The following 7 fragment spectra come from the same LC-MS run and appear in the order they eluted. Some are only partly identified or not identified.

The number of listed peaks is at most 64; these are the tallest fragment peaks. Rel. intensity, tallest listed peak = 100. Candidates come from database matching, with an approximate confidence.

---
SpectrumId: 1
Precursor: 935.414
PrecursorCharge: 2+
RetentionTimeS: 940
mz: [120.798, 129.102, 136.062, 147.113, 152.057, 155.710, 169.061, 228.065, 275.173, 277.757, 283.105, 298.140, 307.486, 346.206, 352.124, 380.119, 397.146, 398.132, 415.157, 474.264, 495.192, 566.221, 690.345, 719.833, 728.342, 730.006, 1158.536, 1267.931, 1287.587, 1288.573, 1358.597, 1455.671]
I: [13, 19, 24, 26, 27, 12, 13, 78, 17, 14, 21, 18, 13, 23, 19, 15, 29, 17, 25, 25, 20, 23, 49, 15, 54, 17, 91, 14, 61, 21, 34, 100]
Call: EGNNPAEN(-17.03)GDAKTDQAQK
Probability: 60%
Runners-up: nothing close
Annotation: 147.113 = y1, 275.173 = y2, 346.206 = y3, 474.264 = y4, 690.345 = y6, 1158.536 = y11, 1287.587 = y12, 1358.597 = y13, 1455.671 = y14, 728.342 = y14 2+, 415.157 = b4, 129.102 = y1-H2O, 719.833 = y14-NH3 2+, 169.061 = b2-H2O, 283.105 = b3-H2O, 397.146 = b4-H2O, 398.132 = b4-NH3, 495.192 = b5-NH3, 566.221 = b6-NH3, 298.140 = internal PAE

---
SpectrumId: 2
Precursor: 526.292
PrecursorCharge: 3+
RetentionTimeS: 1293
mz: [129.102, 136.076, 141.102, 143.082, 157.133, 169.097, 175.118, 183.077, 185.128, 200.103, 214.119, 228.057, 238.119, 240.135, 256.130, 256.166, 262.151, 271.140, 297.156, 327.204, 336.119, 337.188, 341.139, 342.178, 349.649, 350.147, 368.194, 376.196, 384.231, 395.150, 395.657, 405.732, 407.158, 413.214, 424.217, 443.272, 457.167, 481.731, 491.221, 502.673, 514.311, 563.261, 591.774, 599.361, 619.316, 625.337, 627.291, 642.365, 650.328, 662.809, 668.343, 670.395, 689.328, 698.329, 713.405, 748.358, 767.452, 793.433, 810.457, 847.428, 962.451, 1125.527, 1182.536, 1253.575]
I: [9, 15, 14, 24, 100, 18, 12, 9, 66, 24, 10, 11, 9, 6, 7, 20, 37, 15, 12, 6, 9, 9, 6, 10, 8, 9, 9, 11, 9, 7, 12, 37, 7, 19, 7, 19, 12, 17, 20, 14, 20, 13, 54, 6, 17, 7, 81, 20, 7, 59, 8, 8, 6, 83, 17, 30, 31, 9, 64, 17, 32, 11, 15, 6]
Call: AQAAAPASVPAQAPK(+43.01)R
Probability: 90%
Runners-up: nothing close
Calculated mass: 1575.8481 Da; Bonds covered: 11 of 15; From protein: Large ribosomal subunit protein eL29 (RPL29, P47914)
Annotation: 175.118 = y1, 443.272 = y3, 514.311 = y4, 642.365 = y5, 713.405 = y6, 810.457 = y7, 405.732 = y7 2+, 200.103 = b2, 271.140 = b3, 342.178 = b4, 413.214 = b5, 668.343 = b8, 625.337 = y5-NH3, 793.433 = y7-NH3, 183.077 = b2-NH3, 650.328 = b8-H2O, 847.428 = b10-NH3, 214.119 = internal AAA, 238.119 = internal PAS-H2O, 240.135 = internal AAP, 256.130 = internal PAS, 297.156 = internal PAQ, 368.194 = internal PAQA

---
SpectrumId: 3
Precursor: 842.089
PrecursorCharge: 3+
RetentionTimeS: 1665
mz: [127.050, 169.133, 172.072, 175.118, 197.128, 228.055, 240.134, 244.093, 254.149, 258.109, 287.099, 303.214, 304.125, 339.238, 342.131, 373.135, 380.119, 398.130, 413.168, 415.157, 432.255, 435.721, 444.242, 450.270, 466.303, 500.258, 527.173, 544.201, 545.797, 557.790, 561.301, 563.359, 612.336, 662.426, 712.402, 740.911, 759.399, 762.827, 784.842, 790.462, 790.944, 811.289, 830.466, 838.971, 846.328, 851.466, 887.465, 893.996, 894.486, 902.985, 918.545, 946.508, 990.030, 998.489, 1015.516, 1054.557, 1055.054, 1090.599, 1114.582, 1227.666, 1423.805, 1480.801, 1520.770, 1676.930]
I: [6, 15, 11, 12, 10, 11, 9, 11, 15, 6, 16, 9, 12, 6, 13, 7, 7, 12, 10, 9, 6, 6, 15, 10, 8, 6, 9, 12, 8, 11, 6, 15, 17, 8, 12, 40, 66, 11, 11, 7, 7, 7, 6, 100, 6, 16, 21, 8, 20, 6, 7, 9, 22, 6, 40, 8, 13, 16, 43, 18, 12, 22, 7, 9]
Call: GNDQESSQPVGPVIVQQPTEEKR selected as M+2
Probability: 99%
Runners-up: nothing close
Calculated mass: 2521.2409 Da; Bonds covered: 18 of 22; From protein: P antigen family member 5 (PAGE5, Q96GU1)
Annotation: 175.118 = y1, 303.214 = y2, 432.255 = y3, 561.301 = y4, 759.399 = y6, 887.465 = y7, 1015.516 = y8, 1114.582 = y9, 557.790 = y9 2+, 1227.666 = y10, 1423.805 = y12, 712.402 = y12 2+, 1480.801 = y13, 740.911 = y13 2+, 1676.930 = y15, 838.971 = y15 2+, 902.985 = y16 2+, 946.508 = y17 2+, 990.030 = y18 2+, 1054.557 = y19 2+, 172.072 = b2, 287.099 = b3, 415.157 = b4, 544.201 = b5, 846.328 = b8, 435.721 = y7-NH3 2+, 998.489 = y8-NH3, 830.466 = y15-NH3 2+, 893.996 = y16-H2O 2+, 894.486 = y16-NH3 2+, 398.130 = b4-NH3, 527.173 = b5-NH3, 169.133 = internal PV-CO, 197.128 = internal PV, 244.093 = internal DQ, 254.149 = internal PVG, 258.109 = internal QE, 373.135 = internal DQE, 450.270 = internal PVGPV, 563.359 = internal PVGPVI, 1055.054 = y19 2+ iso1

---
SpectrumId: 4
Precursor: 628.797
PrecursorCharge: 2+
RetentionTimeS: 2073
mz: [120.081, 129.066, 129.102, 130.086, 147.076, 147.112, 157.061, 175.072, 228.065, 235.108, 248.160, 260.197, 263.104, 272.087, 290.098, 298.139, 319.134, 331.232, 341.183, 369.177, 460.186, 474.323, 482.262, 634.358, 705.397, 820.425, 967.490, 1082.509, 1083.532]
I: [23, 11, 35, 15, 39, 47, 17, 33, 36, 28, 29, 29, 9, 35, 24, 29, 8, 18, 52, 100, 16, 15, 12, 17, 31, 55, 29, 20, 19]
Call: SSDFDAC(+57.02)LITK
Probability: 99%
Runners-up: nothing close
Calculated mass: 1255.5755 Da; Bonds covered: 8 of 10; From protein: CD59 glycoprotein (CD59, P13987)
Annotation: 147.112 = y1, 248.160 = y2, 474.323 = y4, 634.358 = y5, 705.397 = y6, 820.425 = y7, 967.490 = y8, 1082.509 = y9, 175.072 = b2, 290.098 = b3, 129.102 = y1-H2O, 130.086 = y1-NH3, 157.061 = b2-H2O, 272.087 = b3-H2O, 147.076 = a2, 235.108 = internal DF-CO, 263.104 = internal DF, 460.186 = internal DAC(+57.02)L, 120.081 = imm. F

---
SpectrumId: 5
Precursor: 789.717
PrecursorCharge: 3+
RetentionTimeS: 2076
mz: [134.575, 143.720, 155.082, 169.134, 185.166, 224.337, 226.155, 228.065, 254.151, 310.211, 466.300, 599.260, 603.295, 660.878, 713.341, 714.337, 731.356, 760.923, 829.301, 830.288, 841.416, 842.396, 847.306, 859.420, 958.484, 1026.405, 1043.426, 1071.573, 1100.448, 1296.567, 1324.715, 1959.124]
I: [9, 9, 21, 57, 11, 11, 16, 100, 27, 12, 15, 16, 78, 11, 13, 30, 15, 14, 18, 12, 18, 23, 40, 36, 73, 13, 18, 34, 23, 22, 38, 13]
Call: GN(+0.98)DQESSQPVGPVIVQQPTEEK
Probability: 70%
Runners-up: GNDQESSQ(+0.98)PVGPVIVQQPTEEK (confidence 5%); GNDQ(+0.98)ESSQPVGPVIVQQPTEEK (confidence 5%)
Localization is not certain.
From protein: P antigen family member 5 (PAGE5, Q96GU1)
Annotation (best match): 603.295 = y5, 731.356 = y6, 859.420 = y7, 958.484 = y8, 1071.573 = y9, 1324.715 = y12, 760.923 = y14 2+, 847.306 = b8, 1043.426 = b10, 1100.448 = b11, 1296.567 = b13, 713.341 = y6-H2O, 714.337 = y6-NH3, 842.396 = y7-NH3, 829.301 = b8-H2O, 830.288 = b8-NH3, 1026.405 = b10-NH3, 155.082 = internal GP, 254.151 = internal PVG, 310.211 = internal PVI

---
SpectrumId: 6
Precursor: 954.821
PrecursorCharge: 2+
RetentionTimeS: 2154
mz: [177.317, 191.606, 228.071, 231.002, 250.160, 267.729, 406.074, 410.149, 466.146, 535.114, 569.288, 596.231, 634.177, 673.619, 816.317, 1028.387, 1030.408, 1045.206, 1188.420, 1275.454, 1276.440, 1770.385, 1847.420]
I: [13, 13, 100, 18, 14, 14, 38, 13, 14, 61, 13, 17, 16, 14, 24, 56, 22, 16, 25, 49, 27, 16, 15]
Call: C(+39.99)DM(+15.99)EVSC(+57.02)PDGYTC(+57.02)C(+57.02)R
Probability: 75%
Runners-up: nothing close
Annotation: 596.231 = y4, 816.317 = y6, 1028.387 = y8, 1188.420 = y9, 1275.454 = y10, 406.074 = b3, 535.114 = b4, 634.177 = b5

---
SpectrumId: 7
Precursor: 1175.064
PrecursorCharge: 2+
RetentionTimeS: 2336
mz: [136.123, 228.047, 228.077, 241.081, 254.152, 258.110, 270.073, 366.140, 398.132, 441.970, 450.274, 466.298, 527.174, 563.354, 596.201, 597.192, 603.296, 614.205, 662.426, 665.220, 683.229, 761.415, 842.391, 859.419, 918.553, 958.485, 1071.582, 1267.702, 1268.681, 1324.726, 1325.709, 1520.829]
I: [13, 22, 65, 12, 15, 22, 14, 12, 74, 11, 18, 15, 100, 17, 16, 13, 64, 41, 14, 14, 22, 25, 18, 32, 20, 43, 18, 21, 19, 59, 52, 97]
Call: GN(-17.03)DQESSQPVGPVIVQQPTEEK
Probability: 65%
Runners-up: GNDQ(-17.03)ESSQPVGPVIVQQPTEEK (confidence 5%)
Localization is not certain.
Annotation (best match): 603.296 = y5, 859.419 = y7, 958.485 = y8, 1071.582 = y9, 1267.702 = y11, 1324.726 = y12, 1520.829 = y14, 270.073 = b3, 398.132 = b4, 527.174 = b5, 614.205 = b6, 842.391 = y7-NH3, 596.201 = b6-H2O, 683.229 = b7-H2O, 254.152 = internal PVG, 258.110 = internal QE, 450.274 = internal PVGPV, 563.354 = internal PVGPVI

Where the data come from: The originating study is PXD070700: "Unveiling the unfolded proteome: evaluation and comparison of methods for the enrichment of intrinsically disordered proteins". Species: Homo sapiens. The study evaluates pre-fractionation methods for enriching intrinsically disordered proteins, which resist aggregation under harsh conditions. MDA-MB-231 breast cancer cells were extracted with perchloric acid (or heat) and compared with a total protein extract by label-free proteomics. Perchloric acid (5%) or heat extraction of MDA-MB-231 cells; FASP digestion with trypsin; 200 ng peptides on PepMap Neo C18, 65 min gradient, Vanquish Neo with Orbitrap Exploris 240, Top20 DDA HCD. The sample: strain: MDA-MB-231; material: cells; health: breast adenocarcinoma; medium: DMEM with 10% fetal bovine serum; extract: perchloric acid extraction (5%). The digestion used trypsin. The instrument in this experiment was Orbitrap Exploris 240; ions were fragmented by HCD.